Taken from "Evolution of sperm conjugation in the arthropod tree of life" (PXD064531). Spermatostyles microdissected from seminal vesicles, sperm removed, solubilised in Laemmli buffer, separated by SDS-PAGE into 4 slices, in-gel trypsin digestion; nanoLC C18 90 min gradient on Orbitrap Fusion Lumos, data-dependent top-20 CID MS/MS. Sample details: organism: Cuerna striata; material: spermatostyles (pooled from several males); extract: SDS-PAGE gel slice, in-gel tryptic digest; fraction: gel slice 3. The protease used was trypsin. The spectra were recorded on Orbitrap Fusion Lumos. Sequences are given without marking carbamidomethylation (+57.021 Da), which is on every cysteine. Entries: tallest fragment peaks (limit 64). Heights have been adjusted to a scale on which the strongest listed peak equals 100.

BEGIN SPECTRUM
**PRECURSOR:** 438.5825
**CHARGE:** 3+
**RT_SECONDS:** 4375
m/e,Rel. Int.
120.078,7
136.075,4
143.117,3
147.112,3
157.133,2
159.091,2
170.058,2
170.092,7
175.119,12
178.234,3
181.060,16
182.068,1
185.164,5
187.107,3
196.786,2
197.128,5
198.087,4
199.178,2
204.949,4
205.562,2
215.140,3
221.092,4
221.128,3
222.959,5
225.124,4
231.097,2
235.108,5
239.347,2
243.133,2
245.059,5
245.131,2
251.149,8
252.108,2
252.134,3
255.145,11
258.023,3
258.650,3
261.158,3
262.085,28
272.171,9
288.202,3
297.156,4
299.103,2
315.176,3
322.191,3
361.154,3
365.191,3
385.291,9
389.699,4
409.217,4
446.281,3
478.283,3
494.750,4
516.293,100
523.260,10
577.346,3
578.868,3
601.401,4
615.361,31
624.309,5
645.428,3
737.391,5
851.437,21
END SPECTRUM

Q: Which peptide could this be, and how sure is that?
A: {"VLLHNITNSFR": "99%"}

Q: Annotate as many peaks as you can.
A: 120.078: F immonium, 175.119: y1+, 185.164: a2+, 322.191: y2+, 409.217: y3+, 494.750: y8++, 523.260: y4+, 577.346: b5+, 624.309: y5+, 737.391: y6+, 851.437: y7+